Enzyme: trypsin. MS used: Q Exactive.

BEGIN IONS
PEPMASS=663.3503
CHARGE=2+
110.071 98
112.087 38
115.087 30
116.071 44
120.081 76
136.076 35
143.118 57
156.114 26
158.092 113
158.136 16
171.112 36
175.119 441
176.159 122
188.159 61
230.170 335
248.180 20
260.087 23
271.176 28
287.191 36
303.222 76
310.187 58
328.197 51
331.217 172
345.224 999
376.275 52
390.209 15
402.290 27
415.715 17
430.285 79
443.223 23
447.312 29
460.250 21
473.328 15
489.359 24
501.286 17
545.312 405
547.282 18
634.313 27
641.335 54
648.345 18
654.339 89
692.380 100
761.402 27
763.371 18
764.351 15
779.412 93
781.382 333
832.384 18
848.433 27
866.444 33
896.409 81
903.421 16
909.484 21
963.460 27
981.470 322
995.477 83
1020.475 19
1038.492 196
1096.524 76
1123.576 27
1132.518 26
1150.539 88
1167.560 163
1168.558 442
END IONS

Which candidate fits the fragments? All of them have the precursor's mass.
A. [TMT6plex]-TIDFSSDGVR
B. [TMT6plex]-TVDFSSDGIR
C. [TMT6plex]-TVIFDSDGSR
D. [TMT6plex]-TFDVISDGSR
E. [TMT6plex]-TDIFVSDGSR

[TMT6plex]-TVDFSSDGIR, choice B.

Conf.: 0.99
Identified fragments:
175.119	y1
345.224	y3
460.250	y4
547.282	y5
634.313	y6
781.382	y7
896.409	y8
995.477	y9
331.217	b1
430.285	b2
545.312	b3
692.380	b4
779.412	b5
866.444	b6
981.470	b7
1038.492	b8
158.092	y1-NH3
271.176	y2-NH3
328.197	y3-NH3
443.223	y4-NH3
763.371	y7-H2O
764.351	y7-NH3
761.402	b5-H2O
848.433	b6-H2O
963.460	b7-H2O
1020.475	b8-H2O
303.222	a1
402.290	a2
654.339	precursor-H2O++
143.118	internal GI-CO
171.112	internal GI
260.087	internal SDG
112.087	imm. R-NH3
120.081	imm. F
230.170	cleaved tag